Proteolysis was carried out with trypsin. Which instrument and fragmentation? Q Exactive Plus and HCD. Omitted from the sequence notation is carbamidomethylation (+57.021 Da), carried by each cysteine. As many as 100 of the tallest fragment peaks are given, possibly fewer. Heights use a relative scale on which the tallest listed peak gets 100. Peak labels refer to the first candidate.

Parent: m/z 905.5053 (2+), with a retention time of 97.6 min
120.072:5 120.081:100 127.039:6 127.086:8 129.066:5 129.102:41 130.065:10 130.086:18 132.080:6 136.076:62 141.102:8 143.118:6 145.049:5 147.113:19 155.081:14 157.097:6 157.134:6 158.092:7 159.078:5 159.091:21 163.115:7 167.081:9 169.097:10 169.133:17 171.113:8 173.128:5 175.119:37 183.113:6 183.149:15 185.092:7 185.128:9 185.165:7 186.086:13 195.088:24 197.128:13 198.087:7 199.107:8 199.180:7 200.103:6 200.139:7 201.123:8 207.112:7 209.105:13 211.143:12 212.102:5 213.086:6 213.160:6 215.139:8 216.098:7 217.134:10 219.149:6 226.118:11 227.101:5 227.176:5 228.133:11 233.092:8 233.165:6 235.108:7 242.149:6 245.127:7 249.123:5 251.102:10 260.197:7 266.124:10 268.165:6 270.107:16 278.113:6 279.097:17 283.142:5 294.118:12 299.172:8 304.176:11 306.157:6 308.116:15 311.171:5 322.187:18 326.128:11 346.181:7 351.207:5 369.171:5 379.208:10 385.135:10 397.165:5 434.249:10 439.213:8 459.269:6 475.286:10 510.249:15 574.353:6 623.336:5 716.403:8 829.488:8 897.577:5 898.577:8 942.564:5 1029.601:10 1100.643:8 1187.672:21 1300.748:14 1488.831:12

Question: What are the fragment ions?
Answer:
* 175.119 = y1+
* 346.181 = y3+
* 459.269 = y4+
* 716.403 = y7+
* 829.488 = y8+
* 942.564 = y9+
* 1029.601 = y10+
* 1100.643 = y11+
* 1187.672 = y12+
* 1300.748 = y13+
* 1488.831 = y15+
* 185.128 = b2+
* 322.187 = b3+
* 379.208 = b4+
* 510.249 = b5+
* 623.336 = b6+
* 158.092 = y1-NH3+
* 304.176 = b3-H2O+
* 157.134 = a2+

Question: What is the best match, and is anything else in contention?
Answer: IAHGMLSASLISAVLGNR, 0.99

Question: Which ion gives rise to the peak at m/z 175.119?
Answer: What appears at m/z 175.119 is y1+, namely the last residue (R), charge 1+.

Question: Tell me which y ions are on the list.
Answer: y1, y3, y4, y7, y8, y9, y10, y11, y12, y13 and y15.